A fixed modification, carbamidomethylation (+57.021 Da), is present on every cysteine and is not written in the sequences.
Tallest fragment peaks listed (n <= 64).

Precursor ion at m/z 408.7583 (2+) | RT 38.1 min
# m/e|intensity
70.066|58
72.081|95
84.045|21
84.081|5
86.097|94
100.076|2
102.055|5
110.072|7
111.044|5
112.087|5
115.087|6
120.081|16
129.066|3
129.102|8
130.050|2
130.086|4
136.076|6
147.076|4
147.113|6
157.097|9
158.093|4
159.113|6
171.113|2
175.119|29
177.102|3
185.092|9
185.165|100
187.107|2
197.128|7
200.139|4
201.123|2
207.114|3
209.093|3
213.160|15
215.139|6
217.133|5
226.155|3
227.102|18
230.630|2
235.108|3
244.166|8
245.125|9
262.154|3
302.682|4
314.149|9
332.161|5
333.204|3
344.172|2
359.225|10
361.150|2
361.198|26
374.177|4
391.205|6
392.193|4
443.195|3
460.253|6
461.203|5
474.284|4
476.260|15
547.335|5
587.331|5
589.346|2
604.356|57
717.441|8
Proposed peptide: VLGFRPK, probability 98%
PTMs: none
Elemental formula: C39H65N11O8
Monoisotopic mass: 815.5018 Da
Precursor mass error: +0.4 ppm
Cleavages seen: 5 of 6
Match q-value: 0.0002
Protein's organism: Mus musculus
Annotated peaks: 70.066 [immonium P], 72.081 [immonium V], 84.081 [immonium K-NH3], 86.097 [immonium L/I], 112.087 [immonium R-NH3], 120.081 [immonium F], 129.102 [y1-H2O+], 130.086 [y1-NH3+], 147.113 [y1+], 171.113 [internal LG], 185.165 [a2+], 213.160 [b2+], 226.155 [y2-H2O+], 244.166 [y2+], 302.682 [y5++], 359.225 [y6++], 361.198 [internal GFR], 474.284 [internal LGFR], 547.335 [y4+], 587.331 [y5-NH3+], 604.356 [y5+], 717.441 [y6+]

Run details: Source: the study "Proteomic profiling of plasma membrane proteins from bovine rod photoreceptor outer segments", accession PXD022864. Organisms in this study: Bos taurus and Mus musculus. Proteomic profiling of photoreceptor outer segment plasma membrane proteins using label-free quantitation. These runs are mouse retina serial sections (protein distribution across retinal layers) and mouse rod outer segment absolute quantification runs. Sample conditions: material: retina serial section; section number: 1. enzyme=trypsin. How were the spectra acquired? On Q Exactive HF, using HCD.